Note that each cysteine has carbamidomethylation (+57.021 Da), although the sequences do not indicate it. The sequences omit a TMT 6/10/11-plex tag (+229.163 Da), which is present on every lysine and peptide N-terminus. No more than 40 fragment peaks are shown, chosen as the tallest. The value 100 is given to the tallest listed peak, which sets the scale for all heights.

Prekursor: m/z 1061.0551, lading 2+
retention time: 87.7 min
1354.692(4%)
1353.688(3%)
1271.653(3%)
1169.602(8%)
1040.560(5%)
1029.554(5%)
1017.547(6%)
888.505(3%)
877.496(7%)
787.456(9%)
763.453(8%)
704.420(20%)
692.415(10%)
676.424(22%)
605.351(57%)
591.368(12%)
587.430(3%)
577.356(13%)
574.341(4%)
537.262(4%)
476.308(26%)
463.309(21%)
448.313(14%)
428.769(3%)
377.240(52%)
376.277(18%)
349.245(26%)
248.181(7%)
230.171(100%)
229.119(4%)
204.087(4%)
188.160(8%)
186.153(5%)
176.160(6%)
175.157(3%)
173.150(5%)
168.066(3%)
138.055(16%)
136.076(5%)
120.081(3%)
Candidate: FVEVM(+15.99)TEYNATQSK (high, 99%)
PTMs: oxidation on M5 | Monoisotopic mass: 2120.0866 Da | Mass error: +4.3 ppm | Explained intensity: 86% | Bond coverage: 12 of 13 | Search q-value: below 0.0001 | Organism: Mus musculus | Precursor neutral mass: 2120.096 Da | Order taken from the database: M5-T6
Peak assignments: 120.081 (imm F); 136.076 (imm Y); 229.119 (int(VE)); 230.171 (cleaved tag); 349.245 (a(1)); 376.277 (y(1)); 377.240 (b(1)); 448.313 (a(2)); 463.309 (y(2)); 476.308 (b(2)); 574.341 (y(3)-NH3); 577.356 (a(3)); 591.368 (y(3)); 605.351 (b(3)); 676.424 (a(4)); 692.415 (y(4)); 704.420 (b(4)); 763.453 (y(5)); 787.456 (b(5)-CH4SO); 877.496 (y(6)); 888.505 (b(6)-CH4SO); 1017.547 (b(7)-CH4SO); 1040.560 (y(7)); 1169.602 (y(8)); 1353.688 (y(10)-CH4SO); 1354.692 (y(10)-CH4SO M+1)

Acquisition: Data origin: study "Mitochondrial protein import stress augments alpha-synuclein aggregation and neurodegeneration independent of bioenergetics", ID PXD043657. The analysed material came from Mus musculus. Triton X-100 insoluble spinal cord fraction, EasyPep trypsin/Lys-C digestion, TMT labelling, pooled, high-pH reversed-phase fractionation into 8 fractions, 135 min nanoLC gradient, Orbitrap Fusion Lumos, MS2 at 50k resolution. Digestion: trypsin. For these measurements the instrument was Orbitrap Fusion Lumos.